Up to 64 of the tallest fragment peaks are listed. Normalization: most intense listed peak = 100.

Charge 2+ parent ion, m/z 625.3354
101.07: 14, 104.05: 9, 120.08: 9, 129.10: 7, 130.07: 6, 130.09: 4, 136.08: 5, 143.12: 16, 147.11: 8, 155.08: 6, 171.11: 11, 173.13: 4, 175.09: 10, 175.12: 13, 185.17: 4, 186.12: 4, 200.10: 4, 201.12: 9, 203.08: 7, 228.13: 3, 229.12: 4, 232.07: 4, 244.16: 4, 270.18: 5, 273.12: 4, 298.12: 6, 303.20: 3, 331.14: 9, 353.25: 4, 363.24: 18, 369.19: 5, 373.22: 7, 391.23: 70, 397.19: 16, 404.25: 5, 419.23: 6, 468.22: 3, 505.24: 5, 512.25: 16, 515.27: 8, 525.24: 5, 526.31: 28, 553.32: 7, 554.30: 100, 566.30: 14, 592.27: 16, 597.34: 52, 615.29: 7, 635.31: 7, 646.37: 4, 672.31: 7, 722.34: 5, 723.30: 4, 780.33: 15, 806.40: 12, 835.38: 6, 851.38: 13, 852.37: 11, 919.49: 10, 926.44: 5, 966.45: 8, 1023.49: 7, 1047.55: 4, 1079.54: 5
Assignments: 147.11: y1, 303.20: y3, 404.25: y4, 646.37: y6, 806.40: y7, 919.49: y8, 203.08: b2, 129.10: y1-H2O, 130.09: y1-NH3, 175.09: a2, 104.05: imm. M
Top hit: MAKLC(+57.02)ELTGVK
Chance of being right: 0.90
Modified residues: carbamidomethylation on C5
Mass error: -0.6 ppm
Bond coverage: 7 of 10
Taxon: Arabidopsis thaliana
Stretches of unproven order: M1-A2, E6-L7, G9-V10

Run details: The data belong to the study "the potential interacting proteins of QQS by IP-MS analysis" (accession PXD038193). The sample derives from Arabidopsis thaliana. Sample details: material: anthers; time: flower stage 12-15; genotype: QQS overexpression (35S:QQS-GFP); extract: anti-GFP immunoprecipitation. Proteolysis was carried out with trypsin. Tandem mass spectra were obtained on LTQ by means of HCD fragmentation.